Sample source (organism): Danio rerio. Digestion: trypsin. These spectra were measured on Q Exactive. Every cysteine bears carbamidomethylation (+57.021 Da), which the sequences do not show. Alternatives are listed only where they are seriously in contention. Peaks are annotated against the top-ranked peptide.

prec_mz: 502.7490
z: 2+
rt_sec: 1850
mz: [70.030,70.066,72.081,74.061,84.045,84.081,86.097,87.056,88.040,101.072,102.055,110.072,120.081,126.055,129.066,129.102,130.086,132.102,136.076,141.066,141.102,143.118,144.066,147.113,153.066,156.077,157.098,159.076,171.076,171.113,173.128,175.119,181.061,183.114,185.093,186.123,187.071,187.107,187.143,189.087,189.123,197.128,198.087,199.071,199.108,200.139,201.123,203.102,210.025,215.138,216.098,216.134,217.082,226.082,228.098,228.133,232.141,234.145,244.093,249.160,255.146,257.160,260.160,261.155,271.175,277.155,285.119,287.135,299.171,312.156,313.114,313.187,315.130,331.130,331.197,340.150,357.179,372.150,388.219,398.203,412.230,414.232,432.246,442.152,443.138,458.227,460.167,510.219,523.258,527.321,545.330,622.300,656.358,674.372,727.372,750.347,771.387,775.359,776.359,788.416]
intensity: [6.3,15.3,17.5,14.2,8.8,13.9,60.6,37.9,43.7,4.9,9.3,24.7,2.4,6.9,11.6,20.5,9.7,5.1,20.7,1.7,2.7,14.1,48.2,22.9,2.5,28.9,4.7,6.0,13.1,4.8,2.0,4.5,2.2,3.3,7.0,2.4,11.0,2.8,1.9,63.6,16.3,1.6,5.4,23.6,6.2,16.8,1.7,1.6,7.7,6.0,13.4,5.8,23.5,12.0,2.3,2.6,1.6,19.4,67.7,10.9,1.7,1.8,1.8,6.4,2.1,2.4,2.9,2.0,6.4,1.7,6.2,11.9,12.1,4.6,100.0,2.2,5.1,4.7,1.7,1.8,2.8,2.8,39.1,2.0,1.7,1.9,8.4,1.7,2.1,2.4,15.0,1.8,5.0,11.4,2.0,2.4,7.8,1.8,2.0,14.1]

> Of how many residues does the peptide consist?
9 residues in total.

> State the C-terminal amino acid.
It is lysine (K).

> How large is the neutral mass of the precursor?
Multiplying (m/z − 1.00728) by 2 gives a neutral mass of 1003.483 Da.

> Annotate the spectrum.
  147.113 y1 +K
  234.145 y2 +S
  331.197 y3 +P
  432.246 y4 +T
  545.330 y5 +I
  674.372 y6 +E
  788.416 y7 +N
  217.082 b2 +DT
  460.167 b4 +NE
  129.102 y1-H2O
  130.086 y1-NH3
  216.134 y2-H2O
  313.187 y3-H2O
  414.232 y4-H2O
  527.321 y5-H2O
  656.358 y6-H2O
  771.387 y7-NH3
  199.071 b2-H2O
  313.114 b3-H2O
  442.152 b4-H2O
  443.138 b4-NH3
  88.040 a1
  189.087 a2
  157.098 PS-CO internal
  171.113 TP-CO internal
  185.093 PS internal
  187.143 IT-CO internal
  197.128 IT-H2O internal
  198.087 TN-H2O internal
  199.108 TP internal
  215.138 IT internal
  216.098 TN internal
  226.082 NE-H2O internal
  244.093 NE internal
  357.179 NEI internal
  458.227 TNEI internal
  70.066 immonium P
  74.061 immonium T
  84.045 immonium E-H2O
  84.081 immonium K-NH3
  86.097 immonium L/I
  87.056 immonium N
  102.055 immonium E

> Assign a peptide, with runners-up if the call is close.
DTNEITPSK (0.99)

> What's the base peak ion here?
mz=331.197; ion=y3; description=the last 3 residues (PSK), charge 1+

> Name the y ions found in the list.
y1, y2, y3, y4, y5, y6 and y7.

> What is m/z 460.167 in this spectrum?
The peak at m/z 460.167 is b4: the first 4 residues (DTNE), charge 1+.